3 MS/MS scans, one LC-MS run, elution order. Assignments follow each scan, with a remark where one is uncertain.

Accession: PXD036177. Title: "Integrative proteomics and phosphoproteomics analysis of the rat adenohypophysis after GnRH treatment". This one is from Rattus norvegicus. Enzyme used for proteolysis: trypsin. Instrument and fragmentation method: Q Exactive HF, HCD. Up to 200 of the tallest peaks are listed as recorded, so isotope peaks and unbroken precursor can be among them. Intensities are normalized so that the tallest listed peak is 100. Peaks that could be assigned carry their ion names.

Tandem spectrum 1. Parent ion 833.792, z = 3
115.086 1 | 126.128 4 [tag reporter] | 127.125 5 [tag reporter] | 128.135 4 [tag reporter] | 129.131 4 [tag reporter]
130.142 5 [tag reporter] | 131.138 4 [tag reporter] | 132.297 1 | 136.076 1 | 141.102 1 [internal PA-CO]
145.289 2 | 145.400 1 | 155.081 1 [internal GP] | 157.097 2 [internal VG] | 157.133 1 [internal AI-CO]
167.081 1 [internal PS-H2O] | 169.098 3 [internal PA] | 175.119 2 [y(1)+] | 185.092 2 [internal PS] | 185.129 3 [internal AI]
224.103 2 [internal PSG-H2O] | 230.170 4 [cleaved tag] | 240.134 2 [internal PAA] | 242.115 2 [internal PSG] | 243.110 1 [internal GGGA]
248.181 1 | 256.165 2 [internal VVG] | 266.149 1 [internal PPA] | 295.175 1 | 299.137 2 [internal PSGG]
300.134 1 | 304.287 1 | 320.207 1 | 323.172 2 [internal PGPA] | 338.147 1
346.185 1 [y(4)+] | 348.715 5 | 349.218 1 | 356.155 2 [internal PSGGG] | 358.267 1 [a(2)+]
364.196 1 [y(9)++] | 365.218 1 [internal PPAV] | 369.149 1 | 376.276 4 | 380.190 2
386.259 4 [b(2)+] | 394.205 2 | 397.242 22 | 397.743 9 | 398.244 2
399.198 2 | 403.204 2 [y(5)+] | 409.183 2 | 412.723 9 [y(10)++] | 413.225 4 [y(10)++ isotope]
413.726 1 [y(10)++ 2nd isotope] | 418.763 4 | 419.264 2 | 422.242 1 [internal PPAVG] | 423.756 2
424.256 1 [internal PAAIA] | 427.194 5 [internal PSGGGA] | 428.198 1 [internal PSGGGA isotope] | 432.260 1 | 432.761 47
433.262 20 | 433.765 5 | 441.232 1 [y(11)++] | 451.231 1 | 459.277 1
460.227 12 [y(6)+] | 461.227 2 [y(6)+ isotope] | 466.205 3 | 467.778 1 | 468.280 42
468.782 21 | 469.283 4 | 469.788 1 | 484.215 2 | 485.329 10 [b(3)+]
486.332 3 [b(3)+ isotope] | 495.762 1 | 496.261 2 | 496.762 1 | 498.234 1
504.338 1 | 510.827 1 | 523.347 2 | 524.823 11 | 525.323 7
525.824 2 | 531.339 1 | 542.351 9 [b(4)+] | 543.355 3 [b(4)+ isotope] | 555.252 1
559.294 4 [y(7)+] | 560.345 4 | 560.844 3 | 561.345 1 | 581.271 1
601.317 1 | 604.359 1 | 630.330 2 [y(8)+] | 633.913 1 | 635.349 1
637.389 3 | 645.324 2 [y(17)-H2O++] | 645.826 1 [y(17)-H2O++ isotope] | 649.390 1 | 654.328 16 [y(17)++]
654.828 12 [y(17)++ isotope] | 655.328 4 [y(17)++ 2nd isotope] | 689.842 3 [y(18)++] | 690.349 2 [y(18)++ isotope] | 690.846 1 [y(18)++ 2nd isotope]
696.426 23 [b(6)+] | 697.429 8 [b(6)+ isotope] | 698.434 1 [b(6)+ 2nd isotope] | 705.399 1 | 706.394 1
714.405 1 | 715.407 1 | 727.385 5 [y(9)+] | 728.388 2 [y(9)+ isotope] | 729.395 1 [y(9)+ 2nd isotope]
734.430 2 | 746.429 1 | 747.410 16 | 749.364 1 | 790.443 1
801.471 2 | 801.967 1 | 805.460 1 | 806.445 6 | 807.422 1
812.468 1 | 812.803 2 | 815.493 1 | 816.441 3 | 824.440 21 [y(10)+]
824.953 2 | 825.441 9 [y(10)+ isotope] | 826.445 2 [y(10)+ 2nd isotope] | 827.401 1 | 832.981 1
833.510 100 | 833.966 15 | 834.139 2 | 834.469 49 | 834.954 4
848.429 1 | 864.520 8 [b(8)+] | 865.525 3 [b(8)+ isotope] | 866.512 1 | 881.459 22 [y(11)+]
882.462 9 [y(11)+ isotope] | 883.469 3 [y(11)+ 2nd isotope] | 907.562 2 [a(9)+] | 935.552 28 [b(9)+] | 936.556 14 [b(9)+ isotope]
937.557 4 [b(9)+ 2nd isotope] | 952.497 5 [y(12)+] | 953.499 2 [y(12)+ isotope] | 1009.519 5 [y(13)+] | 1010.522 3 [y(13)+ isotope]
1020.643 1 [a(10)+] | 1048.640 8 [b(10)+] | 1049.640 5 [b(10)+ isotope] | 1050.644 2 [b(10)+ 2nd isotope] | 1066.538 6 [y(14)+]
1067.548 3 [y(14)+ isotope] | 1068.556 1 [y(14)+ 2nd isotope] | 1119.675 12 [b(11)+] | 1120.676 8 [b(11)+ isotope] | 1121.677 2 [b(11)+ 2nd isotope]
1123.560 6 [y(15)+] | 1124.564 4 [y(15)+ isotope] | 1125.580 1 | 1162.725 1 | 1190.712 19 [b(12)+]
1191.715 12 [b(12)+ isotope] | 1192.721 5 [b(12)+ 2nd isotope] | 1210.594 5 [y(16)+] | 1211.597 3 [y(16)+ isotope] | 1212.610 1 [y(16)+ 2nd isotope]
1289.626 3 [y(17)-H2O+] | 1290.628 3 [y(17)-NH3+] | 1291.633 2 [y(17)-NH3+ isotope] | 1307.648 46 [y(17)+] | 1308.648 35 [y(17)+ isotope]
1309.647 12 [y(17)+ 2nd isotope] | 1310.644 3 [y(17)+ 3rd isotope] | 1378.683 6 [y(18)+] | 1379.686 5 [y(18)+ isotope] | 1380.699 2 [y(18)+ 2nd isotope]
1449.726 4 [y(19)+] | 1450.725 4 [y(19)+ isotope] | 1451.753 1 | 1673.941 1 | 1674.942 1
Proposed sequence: [TMT6plex]-GVVGPGPAAIAAPSGGGAGPPAVGGGGGR isolated at M+2 (prob. 99%)
PTMs: a TMT 6/10/11-plex tag on the N-terminus
Formula: C105[13C]4H178N33[15N]O33
Calculated monoisotopic mass: 2496.3400 Da
Bond coverage: 23 of 28
Taxon: Rattus norvegicus
Order taken from the database: G1-V2, P5-G6, P7-A8

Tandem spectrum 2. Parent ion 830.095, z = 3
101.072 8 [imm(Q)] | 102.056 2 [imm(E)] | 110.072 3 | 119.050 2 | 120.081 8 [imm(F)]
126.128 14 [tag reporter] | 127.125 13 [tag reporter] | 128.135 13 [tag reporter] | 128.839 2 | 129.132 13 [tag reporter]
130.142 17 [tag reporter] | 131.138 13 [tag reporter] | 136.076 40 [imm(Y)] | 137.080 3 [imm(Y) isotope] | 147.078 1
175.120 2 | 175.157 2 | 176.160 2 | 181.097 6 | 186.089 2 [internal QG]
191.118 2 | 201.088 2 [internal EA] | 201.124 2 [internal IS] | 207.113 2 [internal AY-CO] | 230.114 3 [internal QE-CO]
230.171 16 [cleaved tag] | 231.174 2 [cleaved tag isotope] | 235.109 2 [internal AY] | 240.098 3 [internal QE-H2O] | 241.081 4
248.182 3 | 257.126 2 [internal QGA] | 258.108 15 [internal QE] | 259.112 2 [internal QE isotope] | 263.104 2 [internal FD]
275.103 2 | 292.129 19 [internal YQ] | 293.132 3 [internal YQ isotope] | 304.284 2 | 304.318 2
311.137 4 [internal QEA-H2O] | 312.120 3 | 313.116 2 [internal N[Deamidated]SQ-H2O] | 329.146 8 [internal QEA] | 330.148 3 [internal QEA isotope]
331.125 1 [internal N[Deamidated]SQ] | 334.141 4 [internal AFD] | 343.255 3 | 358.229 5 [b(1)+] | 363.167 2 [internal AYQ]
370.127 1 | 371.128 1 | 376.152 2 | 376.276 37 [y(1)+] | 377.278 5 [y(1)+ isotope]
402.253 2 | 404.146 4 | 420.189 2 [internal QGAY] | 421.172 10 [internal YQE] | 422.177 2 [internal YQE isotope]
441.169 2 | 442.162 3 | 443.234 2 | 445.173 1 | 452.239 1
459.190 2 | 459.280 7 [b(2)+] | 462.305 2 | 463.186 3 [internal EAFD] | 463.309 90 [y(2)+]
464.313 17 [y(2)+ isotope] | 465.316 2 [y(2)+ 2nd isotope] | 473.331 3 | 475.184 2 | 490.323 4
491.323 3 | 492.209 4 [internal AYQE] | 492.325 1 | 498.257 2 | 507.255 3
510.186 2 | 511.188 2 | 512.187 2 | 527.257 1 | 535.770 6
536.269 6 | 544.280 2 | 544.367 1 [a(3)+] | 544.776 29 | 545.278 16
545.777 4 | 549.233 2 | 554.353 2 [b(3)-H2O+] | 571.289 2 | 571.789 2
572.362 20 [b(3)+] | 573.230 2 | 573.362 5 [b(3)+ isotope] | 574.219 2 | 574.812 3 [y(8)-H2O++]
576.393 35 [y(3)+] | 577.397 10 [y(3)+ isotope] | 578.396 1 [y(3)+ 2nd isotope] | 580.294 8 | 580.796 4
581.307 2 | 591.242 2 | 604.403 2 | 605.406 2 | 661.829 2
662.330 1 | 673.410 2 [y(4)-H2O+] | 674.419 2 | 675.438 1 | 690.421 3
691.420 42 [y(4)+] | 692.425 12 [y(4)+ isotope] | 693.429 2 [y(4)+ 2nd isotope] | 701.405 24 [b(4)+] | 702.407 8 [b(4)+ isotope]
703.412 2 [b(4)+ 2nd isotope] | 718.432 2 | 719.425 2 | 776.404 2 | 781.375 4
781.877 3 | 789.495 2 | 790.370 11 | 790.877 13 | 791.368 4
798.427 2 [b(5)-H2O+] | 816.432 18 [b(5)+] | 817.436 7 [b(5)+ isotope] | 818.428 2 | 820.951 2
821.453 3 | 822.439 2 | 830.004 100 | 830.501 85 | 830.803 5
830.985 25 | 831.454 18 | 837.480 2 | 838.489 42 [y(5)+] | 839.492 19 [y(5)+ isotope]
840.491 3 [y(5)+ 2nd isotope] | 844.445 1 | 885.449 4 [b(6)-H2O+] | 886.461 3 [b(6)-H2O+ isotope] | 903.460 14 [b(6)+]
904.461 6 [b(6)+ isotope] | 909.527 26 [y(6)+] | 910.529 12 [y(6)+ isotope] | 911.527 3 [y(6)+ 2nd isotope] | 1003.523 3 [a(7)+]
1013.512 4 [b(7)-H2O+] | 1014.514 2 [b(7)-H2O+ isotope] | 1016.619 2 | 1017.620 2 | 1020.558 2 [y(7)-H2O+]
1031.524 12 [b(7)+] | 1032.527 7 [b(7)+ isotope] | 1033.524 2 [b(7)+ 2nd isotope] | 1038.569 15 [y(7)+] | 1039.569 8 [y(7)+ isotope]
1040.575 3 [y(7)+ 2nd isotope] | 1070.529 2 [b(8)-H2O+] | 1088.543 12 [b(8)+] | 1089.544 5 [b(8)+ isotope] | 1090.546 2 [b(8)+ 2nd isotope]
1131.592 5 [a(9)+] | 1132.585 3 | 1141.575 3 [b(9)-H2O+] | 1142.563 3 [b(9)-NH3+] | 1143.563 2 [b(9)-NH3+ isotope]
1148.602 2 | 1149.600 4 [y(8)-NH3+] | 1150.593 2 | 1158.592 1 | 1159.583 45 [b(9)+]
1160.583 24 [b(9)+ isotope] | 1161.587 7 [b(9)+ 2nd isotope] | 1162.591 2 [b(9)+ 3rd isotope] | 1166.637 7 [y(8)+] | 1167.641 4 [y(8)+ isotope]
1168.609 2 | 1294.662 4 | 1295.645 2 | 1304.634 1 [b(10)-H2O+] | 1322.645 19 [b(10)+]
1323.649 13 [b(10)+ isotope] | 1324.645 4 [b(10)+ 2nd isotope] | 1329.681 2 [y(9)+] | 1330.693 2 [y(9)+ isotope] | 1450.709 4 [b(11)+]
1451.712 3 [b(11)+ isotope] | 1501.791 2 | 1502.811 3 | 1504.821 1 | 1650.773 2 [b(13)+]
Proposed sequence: [TMT6plex]-QTIEN[Deamidated]SQGAYQEAFDISK[TMT6plex] (prob. 99%)
PTMs: a TMT 6/10/11-plex tag on the N-terminus, deamidation on N5 and a TMT 6/10/11-plex tag on K18
Formula: C103[13C]8H172N24[15N]2O38
Calculated monoisotopic mass: 2487.2535 Da
Bond coverage: 17 of 17
Taxon: Rattus norvegicus
Order taken from the database: none

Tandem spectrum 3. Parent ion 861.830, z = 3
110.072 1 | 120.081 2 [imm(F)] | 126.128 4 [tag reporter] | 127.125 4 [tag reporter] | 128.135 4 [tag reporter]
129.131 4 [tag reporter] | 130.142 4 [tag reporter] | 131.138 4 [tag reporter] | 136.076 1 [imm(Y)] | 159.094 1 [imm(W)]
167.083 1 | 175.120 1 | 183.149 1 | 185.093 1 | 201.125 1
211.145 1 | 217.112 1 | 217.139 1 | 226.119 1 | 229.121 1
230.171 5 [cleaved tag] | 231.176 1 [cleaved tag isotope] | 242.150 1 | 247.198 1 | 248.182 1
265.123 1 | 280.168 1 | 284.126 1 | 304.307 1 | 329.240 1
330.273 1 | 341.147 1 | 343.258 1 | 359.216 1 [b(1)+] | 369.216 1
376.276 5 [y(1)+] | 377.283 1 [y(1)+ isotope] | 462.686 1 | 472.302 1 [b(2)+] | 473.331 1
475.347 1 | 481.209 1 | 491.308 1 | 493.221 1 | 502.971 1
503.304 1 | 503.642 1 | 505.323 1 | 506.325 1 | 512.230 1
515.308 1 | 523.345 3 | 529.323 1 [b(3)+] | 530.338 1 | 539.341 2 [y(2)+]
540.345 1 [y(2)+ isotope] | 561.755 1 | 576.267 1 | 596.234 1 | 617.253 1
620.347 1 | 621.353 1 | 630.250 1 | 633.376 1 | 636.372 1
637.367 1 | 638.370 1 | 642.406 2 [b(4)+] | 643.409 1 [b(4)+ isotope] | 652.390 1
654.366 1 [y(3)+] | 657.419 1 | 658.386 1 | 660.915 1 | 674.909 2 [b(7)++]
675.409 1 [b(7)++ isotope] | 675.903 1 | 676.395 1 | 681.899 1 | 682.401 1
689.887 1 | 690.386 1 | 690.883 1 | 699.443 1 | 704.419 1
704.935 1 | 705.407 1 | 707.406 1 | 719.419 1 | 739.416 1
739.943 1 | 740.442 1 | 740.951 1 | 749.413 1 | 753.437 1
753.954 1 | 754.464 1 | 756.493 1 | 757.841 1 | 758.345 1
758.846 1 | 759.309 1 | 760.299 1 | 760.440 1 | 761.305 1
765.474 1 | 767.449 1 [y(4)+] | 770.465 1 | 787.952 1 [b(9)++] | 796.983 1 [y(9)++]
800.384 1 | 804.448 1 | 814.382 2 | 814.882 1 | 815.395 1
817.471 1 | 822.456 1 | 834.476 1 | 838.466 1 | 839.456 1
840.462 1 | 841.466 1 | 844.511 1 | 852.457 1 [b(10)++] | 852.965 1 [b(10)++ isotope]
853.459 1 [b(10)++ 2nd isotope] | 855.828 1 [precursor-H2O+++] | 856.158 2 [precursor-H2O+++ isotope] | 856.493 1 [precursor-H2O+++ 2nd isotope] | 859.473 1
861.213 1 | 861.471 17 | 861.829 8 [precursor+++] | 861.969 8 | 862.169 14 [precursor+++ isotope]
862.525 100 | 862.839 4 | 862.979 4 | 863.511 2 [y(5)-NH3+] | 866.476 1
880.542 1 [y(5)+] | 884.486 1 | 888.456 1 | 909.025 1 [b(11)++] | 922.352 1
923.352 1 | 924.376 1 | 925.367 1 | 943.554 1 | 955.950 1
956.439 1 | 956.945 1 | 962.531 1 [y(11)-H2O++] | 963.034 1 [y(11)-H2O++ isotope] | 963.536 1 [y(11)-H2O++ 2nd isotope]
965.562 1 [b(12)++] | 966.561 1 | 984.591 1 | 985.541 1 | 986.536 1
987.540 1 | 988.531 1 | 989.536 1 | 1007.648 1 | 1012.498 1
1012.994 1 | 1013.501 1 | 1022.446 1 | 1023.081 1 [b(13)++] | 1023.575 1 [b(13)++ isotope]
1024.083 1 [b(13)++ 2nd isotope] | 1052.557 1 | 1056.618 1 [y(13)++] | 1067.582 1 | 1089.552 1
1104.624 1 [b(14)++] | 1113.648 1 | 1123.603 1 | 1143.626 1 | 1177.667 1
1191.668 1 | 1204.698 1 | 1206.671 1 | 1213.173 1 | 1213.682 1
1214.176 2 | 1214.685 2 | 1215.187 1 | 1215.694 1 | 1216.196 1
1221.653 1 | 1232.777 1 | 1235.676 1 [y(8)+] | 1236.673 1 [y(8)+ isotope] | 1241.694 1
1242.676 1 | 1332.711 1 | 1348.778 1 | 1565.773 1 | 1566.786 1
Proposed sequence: [TMT6plex]-EIGLW[Oxidation]FK[TMT6plex]PEELIDYK[TMT6plex] (prob. 75%)